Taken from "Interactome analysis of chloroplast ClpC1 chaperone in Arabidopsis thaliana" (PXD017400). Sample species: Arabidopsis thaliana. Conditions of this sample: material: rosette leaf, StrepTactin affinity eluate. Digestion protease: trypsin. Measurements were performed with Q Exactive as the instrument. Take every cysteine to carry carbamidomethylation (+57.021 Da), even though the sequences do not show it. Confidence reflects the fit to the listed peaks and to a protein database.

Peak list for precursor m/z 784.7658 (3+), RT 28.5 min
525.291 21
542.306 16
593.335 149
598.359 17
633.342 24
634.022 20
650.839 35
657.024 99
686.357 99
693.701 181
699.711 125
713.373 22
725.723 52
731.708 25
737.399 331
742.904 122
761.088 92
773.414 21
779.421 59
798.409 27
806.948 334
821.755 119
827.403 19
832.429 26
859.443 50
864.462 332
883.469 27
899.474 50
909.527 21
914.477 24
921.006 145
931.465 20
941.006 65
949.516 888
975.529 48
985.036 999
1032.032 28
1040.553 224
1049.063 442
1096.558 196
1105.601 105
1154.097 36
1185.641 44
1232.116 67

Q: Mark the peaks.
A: 542.306: y5+ | 1185.641: y11+ | 593.335: y11++ | 650.839: y12++ +D | 686.357: y13++ +A | 742.904: y14++ +L | 806.948: y15++ +K | 864.462: y16++ +D | 921.006: y17++ +I | 949.516: y18++ +G | 985.036: y19++ +A | 1049.063: y20++ +Q | 699.711: y20+++ | 1105.601: y21++ +L | 761.088: y22+++ +A | 525.291: y5-NH3+ | 909.527: y9-NH3+ | 941.006: y18-NH3++ | 1040.553: y20-NH3++

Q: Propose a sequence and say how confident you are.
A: {"AALQAGIDKLADCVGLTLGPRGR": "99%"}